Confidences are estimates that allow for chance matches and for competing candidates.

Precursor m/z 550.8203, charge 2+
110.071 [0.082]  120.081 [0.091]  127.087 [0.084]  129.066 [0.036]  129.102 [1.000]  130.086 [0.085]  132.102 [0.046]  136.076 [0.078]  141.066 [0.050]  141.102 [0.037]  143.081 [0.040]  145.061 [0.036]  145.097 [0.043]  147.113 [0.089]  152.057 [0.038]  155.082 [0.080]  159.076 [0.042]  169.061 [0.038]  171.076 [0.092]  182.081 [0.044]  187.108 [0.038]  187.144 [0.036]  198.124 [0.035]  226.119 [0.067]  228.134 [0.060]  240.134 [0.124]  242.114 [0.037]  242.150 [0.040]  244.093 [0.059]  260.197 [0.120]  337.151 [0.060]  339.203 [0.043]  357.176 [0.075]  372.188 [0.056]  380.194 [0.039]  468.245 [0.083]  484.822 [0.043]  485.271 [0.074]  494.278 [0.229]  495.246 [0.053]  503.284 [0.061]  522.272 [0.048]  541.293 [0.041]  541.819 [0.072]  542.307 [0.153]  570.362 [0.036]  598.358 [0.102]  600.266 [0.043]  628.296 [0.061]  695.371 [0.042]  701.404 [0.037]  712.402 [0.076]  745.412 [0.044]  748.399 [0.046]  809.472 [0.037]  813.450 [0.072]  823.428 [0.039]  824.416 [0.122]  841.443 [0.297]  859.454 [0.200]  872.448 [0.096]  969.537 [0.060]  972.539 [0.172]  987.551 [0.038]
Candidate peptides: {"KLNEINEKI": "confident, 99%"}
Modified residues: none | Calculated mass: 1099.6237 Da | Bond coverage: 8 of 8 | Protein match: Carbamoyl-phosphate synthase [ammonia], mitochondrial (CPS1, P31327) | Residues: 553-561 | Order taken from the database: none
Matched peaks: {"b7": 841.44, "y7": 859.45, "y8": 972.54, "parent-NH3(2+)": 542.31, "b7-NH3": 824.42, "y2": 260.20, "b5": 598.36, "b4-NH3": 468.25, "b6": 712.40, "int. LNE": 357.18, "b4": 485.27, "parent-H2O(2+)": 541.82, "a7": 813.45, "y4": 503.28, "b8": 969.54, "int. NEK": 372.19, "y1": 132.10, "y6": 745.41, "b3-NH3": 339.20, "b6-NH3": 695.37, "b7-H2O": 823.43, "a5": 570.36}

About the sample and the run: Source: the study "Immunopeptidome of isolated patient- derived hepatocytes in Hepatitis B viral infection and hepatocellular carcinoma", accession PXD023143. Sample species: Homo sapiens. Sample conditions: extract: HLA-I bound peptides (immunoprecipitation). These are peptides measured without any protease digest. The spectra come from Orbitrap Fusion Lumos, and fragmentation was by HCD.